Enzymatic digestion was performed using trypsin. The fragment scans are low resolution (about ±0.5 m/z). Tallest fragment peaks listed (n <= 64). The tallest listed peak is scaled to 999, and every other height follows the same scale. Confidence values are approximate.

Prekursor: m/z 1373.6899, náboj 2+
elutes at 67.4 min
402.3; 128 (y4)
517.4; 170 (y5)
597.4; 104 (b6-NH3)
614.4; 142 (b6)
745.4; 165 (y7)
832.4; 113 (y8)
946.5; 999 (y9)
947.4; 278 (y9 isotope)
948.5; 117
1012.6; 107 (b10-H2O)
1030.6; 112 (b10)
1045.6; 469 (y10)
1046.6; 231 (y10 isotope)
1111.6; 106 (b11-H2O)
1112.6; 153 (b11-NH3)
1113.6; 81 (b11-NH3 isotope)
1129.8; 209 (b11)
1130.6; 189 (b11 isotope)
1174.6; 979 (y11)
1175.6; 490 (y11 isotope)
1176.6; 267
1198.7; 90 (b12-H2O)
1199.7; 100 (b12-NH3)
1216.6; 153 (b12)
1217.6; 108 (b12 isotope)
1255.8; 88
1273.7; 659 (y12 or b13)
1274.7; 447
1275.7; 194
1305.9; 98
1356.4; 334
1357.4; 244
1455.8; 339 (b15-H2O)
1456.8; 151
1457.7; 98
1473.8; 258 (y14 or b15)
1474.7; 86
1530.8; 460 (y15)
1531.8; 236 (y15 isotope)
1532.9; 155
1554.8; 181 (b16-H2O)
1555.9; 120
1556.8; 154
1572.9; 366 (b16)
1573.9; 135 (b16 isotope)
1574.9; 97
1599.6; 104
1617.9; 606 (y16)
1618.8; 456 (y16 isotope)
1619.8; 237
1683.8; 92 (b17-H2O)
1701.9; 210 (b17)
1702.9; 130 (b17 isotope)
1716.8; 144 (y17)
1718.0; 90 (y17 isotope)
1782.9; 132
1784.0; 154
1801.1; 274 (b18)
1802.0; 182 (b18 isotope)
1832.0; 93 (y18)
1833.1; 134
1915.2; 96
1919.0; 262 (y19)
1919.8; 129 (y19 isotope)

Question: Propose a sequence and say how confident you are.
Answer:
1. ALNDTVITSDVSGTVVEVNSDIDPASK (confident)